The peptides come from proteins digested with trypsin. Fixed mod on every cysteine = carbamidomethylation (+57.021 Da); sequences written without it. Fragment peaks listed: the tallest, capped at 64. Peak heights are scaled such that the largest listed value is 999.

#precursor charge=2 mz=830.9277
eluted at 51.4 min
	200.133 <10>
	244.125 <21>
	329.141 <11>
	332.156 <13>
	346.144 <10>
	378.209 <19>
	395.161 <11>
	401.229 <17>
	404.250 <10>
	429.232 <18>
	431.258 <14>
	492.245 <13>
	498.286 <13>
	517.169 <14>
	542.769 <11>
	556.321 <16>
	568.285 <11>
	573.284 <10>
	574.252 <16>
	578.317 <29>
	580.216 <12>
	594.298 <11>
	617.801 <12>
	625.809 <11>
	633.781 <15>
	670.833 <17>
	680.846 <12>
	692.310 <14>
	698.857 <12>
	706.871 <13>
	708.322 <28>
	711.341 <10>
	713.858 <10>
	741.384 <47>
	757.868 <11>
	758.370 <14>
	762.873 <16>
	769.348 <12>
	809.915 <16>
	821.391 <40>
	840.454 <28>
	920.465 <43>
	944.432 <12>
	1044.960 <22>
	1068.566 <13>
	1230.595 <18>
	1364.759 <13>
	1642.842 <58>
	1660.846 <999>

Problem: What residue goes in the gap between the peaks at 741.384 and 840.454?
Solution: The interval measures 99.070 and matches valine (V), residue mass 99.068.

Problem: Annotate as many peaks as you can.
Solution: y4 (431.258), y5 +F (578.317), y6 +Y (741.384), y7 +V (840.454), y9 +DL (1068.566), y12++ +DKT (706.871), b4 (492.245), b6 +TD (708.322), b7 +L (821.391), b8 +V (920.465), b10 +YF (1230.595), b13++ +GNL (757.868), precursor (1660.846), b13++ isotope (758.370)

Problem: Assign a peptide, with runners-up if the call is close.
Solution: FTDKTDLVYFGNLK
P(correct): 99%
Could also be: none found

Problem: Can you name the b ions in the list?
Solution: b4, b6, b7, b8, b10 and b13.